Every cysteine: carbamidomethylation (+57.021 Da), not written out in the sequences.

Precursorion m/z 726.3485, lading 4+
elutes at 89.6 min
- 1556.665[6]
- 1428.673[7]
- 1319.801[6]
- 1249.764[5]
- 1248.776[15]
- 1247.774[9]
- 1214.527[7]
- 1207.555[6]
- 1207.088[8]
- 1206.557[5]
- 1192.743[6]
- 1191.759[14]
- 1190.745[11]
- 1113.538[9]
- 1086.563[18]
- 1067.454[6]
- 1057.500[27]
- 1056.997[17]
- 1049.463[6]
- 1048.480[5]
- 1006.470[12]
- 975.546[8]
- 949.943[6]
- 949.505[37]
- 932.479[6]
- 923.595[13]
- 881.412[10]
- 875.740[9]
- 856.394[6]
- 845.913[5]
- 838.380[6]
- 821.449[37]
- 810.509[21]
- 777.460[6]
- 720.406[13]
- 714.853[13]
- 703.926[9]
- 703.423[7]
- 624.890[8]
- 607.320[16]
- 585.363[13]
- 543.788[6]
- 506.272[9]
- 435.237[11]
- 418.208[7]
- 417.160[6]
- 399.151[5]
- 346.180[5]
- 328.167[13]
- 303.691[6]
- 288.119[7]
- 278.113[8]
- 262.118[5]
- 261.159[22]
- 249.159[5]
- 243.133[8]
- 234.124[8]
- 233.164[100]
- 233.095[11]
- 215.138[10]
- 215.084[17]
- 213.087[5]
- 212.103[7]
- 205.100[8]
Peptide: unknown

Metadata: This one is from Streptococcus mutans serotype C. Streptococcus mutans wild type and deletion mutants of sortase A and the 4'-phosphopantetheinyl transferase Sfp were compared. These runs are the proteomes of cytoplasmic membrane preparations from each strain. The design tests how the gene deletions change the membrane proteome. The protease used was trypsin. Acquisition was done on Q Exactive HF.